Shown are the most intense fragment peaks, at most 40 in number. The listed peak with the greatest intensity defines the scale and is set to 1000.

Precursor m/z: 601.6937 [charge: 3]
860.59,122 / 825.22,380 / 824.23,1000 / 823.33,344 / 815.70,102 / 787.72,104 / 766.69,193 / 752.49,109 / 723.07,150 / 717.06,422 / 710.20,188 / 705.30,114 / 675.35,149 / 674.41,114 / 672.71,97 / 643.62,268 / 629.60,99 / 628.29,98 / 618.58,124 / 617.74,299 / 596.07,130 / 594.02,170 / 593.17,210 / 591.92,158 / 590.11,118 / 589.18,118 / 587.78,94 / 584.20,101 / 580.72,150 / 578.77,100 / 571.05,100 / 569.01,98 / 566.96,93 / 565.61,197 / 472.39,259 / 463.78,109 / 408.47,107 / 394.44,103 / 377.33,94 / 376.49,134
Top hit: (tmt)-EK(tmt)VQWGVFVPR (0.99)
Mods: a TMT 6/10/11-plex tag on the N-terminus and a TMT 6/10/11-plex tag on K2
Mass error: -0.9 ppm
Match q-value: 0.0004
From protein: WD repeat-containing protein 75 (WDR75, Q8IWA0)
Residues: 627-637
Organism: Homo sapiens
Neutral mass: 1802.059 Da
Labelled peaks: y6 674.41, y7 860.59, y10++ 723.07, b3 815.70, b3++ 408.47, b4++ 472.39, b5++ 565.61, b7++ 643.62, b8++ 717.06, b9++ 766.69, a3 787.72, prec-H2O+++ 596.07

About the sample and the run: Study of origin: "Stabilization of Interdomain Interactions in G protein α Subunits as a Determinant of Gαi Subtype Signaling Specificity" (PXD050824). Source organism: Homo sapiens. Enzyme: trypsin. Peptides were fragmented with CID and the spectra were recorded on Orbitrap Fusion. Expect fragment mass errors of up to 0.5 m/z.